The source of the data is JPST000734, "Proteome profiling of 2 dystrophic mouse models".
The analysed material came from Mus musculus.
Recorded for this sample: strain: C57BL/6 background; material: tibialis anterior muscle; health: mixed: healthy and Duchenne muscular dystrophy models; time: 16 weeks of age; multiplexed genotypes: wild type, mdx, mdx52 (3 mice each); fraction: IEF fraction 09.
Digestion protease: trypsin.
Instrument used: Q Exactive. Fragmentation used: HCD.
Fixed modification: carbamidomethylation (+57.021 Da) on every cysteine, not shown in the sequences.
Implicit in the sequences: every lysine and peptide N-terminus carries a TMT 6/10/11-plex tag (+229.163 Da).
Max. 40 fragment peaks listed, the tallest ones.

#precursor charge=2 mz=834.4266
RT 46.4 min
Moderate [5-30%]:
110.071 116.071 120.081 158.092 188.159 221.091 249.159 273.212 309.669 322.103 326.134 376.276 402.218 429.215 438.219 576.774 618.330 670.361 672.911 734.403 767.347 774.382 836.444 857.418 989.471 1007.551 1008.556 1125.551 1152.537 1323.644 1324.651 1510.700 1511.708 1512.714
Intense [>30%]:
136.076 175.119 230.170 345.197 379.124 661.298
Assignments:
| m/z | ion |
|---|---|
| 175.119 | y1+ |
| 1007.551 | y8+ |
| 1323.644 | y12+ |
| 345.197 | b1+ |
| 402.218 | b2+ |
| 661.298 | b5+ |
| 774.382 | b6+ |
| 989.471 | b8+ |
| 1152.537 | b9+ |
| 158.092 | y1-NH3+ |
| 857.418 | b7-H2O+ |
| 136.076 | immonium Y |
| 230.170 | whole tag |
| 1008.556 | y8+ iso1 |
| 1324.651 | y12+ iso1 |
Possible peptides:
#1 DGGSDITNYIVER (confidence 99%)
PTMs: only the fixed ones; Calculated monoisotopic mass: 1666.8365 Da; Mass error: +1.3 ppm; Share of listed intensity explained: 62%; Cleavages seen: 7 of 12; Protein: Titin (Ttn, A2ASS6); Measured neutral mass: 1666.839 Da; Specificity: one end was not made by the enzyme; Residues whose order the peaks leave open: G3-D5, T7-N8, I10-E12